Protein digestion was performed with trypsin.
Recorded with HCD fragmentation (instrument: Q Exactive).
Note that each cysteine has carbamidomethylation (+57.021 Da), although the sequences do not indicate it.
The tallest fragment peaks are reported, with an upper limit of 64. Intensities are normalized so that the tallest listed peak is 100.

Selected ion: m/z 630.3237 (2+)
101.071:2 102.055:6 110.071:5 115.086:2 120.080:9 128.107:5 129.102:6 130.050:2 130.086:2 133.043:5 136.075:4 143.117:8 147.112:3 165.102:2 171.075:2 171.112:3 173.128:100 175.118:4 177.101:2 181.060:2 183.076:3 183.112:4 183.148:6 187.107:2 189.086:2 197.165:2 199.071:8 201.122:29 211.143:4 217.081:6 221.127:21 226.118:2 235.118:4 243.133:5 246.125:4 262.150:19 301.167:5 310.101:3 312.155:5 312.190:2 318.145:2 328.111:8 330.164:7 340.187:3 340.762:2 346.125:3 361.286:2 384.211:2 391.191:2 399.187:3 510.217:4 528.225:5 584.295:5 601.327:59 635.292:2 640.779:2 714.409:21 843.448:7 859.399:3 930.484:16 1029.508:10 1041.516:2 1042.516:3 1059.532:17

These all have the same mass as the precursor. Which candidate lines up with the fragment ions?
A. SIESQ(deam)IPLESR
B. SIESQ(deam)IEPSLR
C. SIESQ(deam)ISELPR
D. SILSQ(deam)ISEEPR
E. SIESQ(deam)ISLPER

Candidate A: SIESQ(deam)IPLESR. Number of matched b and y ions: 11 for A, 9 for B, 9 for C, 4 for D and 9 for E.

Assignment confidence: secure
Fragment annotation:
102.055	imm. E
173.128	a2
175.118	y1
183.112	b2-H2O
183.148	int. IP-CO
189.086	int. ES-CO
199.071	int. ES-H2O
201.122	b2
211.143	int. IP
217.081	int. ES
243.133	int. IE
262.150	y2
301.167	y5(2+)
312.155	b3-H2O
328.111	int. ESQ(deam)-H2O
330.164	b3
340.187	int. Q(deam)IP
346.125	int. ESQ(deam)
391.191	y3
399.187	b4-H2O
528.225	b5-H2O
584.295	y5-NH3
601.327	y5
714.409	y6
843.448	y7
930.484	y8
1041.516	y9-H2O
1059.532	y9